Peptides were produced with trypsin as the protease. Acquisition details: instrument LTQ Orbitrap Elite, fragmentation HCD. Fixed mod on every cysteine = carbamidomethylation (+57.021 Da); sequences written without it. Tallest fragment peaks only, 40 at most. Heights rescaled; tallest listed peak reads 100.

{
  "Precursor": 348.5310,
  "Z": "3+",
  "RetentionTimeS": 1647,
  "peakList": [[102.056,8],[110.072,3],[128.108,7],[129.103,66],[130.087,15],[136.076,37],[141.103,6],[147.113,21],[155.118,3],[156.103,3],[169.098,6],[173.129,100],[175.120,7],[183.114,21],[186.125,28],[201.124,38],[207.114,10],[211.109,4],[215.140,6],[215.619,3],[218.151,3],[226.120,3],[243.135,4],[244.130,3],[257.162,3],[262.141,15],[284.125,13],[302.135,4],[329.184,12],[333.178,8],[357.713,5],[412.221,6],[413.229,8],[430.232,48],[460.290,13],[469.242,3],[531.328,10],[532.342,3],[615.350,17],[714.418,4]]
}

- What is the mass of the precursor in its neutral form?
  The m/z less the proton mass (1.00728), all multiplied by 3, is 1042.571 Da.

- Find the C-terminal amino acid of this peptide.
  Residue: lysine (K).

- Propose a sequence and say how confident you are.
  SLEVGKPADK
Match probability: 0.99

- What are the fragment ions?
  102.06 [imm(E)], 129.10 [y1-H2O], 130.09 [y1-NH3], 141.10 [int(PA-CO)], 147.11 [y1], 169.10 [int(PA)], 173.13 [a2], 183.11 [b2-H2O], 186.13 [int(GK)], 201.12 [b2], 215.14 [int(LE-CO)], 215.62 [y4 2+], 243.14 [int(LE)], 244.13 [y2-H2O], 262.14 [y2], 284.13 [int(PAD)], 333.18 [y3], 357.71 [y7 2+], 412.22 [y4-H2O], 413.23 [y8-H2O 2+], 430.23 [y4], 615.35 [y6], 714.42 [y7]

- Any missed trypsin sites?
  None present.

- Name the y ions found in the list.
  y1, y2, y3, y4, y6 and y7.